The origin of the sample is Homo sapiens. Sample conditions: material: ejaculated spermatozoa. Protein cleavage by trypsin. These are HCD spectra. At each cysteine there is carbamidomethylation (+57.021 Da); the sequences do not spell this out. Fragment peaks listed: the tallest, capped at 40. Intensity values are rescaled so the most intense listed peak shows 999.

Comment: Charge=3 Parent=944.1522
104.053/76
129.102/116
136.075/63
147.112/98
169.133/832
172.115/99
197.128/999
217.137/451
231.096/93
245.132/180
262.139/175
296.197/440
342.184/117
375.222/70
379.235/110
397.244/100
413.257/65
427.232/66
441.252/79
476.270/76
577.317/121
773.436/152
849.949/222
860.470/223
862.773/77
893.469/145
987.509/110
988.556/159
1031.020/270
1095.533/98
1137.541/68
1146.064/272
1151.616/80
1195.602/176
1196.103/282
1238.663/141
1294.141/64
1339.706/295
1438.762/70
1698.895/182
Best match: MLPVVTESSTSPYVTSYKSPVTTLDK (99%)
Chemical formula: C126H204N28O43S
Monoisotopic mass: 2829.4358 Da
Share of listed intensity explained: 95%
From protein: Sperm equatorial segment protein 1 (SPESP1, Q6UW49)
Matched peaks: internal-PV 197.13, internal-PV-CO 169.13, a2 217.14, internal-PVV 296.20, y12 1339.71, y22++ isotope 1196.10, y21++ 1146.06, y19++ 1031.02, y8 860.47, y15++ 849.95, y15 1698.90, b2 245.13, y22++ 1195.60, y2 262.14, y9 988.56, y7 773.44, y16++ 893.47, y11 1238.66, y5 577.32, b3 342.18, y1-H2O 129.10, y18++ 987.51, internal-PVVT 397.24, y1 147.11, y20++ 1095.53, internal-TE 231.10, y10 1151.62, b4 441.25, y24+++ 862.77, immonium M 104.05, y4 476.27, y3 375.22, y13 1438.76, y21-NH3++ 1137.54, a4 413.26, immonium Y 136.08